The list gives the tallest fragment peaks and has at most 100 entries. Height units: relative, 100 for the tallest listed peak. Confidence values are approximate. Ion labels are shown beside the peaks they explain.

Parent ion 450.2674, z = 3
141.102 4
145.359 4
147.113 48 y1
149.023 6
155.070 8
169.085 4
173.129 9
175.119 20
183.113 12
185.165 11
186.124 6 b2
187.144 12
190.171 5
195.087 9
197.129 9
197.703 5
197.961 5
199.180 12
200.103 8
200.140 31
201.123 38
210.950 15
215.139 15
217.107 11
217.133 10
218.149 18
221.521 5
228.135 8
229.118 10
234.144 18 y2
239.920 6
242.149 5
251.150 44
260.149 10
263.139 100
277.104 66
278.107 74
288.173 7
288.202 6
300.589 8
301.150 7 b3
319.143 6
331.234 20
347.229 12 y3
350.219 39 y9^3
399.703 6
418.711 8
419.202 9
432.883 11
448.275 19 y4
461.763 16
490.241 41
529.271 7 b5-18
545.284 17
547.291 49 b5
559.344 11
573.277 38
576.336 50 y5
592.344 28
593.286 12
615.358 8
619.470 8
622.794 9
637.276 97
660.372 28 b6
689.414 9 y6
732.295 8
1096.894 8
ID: GKDVFIIQTISK
Confidence: 0.99
Next best: n/a
Molecular formula: C62H105N15O18 | Bonds covered: 9 of 11 | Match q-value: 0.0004 | Source protein: Phosphoribosyl pyrophosphate synthase-associated protein 2 (Prpsap2, Q8R574) | Location: 69-80 | Protein's organism: Mus musculus

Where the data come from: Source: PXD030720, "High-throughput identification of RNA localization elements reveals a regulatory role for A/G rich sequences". organism=Mus musculus. Sample conditions: material: RNA pull-down eluate from differentiated neuronal cell lysate; extract: desthiobiotinylated RNA affinity purification. Proteolysis was carried out with trypsin. Instrument of acquisition: Q Exactive HF. Processing: isotope clusters collapsed and converted to charge 1; other peaks left as measured.